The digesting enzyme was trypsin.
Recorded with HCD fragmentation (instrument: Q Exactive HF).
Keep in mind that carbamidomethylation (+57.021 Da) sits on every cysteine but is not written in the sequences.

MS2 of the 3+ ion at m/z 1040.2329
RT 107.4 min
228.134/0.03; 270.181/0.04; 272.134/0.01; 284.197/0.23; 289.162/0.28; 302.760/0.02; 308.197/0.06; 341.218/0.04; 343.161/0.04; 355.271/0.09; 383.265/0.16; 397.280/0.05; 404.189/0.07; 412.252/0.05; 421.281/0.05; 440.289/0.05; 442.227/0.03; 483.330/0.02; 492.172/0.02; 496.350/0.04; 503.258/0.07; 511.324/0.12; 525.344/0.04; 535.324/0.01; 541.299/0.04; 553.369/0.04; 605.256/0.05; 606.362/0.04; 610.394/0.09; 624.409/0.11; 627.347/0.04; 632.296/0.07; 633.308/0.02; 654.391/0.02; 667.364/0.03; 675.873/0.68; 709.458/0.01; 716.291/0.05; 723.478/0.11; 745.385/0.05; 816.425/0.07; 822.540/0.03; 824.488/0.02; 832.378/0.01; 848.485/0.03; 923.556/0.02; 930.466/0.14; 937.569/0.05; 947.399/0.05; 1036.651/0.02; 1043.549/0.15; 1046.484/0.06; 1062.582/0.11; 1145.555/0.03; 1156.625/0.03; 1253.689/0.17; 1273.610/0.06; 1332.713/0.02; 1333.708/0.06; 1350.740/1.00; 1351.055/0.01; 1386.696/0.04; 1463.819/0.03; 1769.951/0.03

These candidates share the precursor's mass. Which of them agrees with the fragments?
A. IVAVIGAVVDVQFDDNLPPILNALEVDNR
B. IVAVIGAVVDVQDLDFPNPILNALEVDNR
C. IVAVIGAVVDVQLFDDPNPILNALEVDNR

Best fit: A

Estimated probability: 0.99
Peaks accounted for: 228.134 int VQ, 270.181 int VAV, 272.134 y2-NH3, 284.197 b3, 289.162 y2, 308.197 int LPP, 341.218 int ILN, 343.161 int DVQ, 355.271 a4, 383.265 b4, 404.189 y3, 421.281 int LPPI, 442.227 int VDVQ, 492.172 int FDDN, 496.350 b5, 503.258 y4, 535.324 int PPILN, 553.369 b6, 606.362 int PPILNA, 624.409 b7, 627.347 y11^2+, 632.296 y5, 667.364 y12-NH3^2+, 675.873 y12^2+, 723.478 b8, 745.385 y6, 816.425 y7, 822.540 b9, 930.466 y8, 937.569 b10, 1036.651 b11, 1043.549 y9, 1156.625 y10, 1253.689 y11, 1333.708 y12-NH3, 1350.740 y12, 1463.819 y13